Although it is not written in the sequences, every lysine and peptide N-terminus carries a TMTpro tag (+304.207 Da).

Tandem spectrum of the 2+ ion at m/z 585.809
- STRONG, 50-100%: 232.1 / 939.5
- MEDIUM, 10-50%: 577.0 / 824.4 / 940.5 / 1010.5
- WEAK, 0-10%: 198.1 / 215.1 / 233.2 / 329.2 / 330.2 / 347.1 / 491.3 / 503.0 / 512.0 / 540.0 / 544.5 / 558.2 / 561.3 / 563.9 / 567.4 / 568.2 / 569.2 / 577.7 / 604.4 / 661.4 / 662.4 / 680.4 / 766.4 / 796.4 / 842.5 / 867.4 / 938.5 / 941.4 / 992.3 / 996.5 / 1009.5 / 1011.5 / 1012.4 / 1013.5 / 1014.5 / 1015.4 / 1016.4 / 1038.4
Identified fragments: 939.5 (b6) | 232.1 (y2) | 577.0 (precursor-H2O²⁺) | 940.5 (b6 iso1) | 824.4 (b5) | 491.3 (b2) | 680.4 (y6) | 347.1 (y3) | 661.4 (b4) | 604.4 (b3) | 215.1 (y2-NH3) | 996.5 (b7) | 330.2 (y3-NH3)
Peptide: GEIGYN[+0.9840]GR, probability 0.99
Modified residues: deamidation on N6; Molecular formula: C44[13C]7H80N12[15N]2O17; Theoretical neutral mass: 1169.6001 Da; Explained intensity: 71%; Backbone bonds with an ion: 6 of 7; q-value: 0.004; Protein's organism: Drosophila melanogaster; Precursor neutral mass: 1169.603 Da; Stretches of unproven order: G1-E2

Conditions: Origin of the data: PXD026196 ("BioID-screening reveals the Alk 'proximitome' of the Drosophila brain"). The sample material stems from Drosophila melanogaster. The study maps proteins in proximity to the receptor tyrosine kinase Alk in the Drosophila larval brain by in vivo proximity labelling with BirA*, TurboID and miniTurbo fused to endogenous Alk via CRISPR/Cas9 knock-in. Biotinylated proteins were enriched on streptavidin and quantified by multiplexed TMTpro LC-MS/MS against control brains. Conditions of this sample: material: larval brain; extract: streptavidin pull-down of biotinylated proteins. The peptides come from proteins digested with trypsin. Fragmentation by CID; spectra measured on Orbitrap Fusion Lumos. Expect fragment mass errors of up to 0.5 m/z.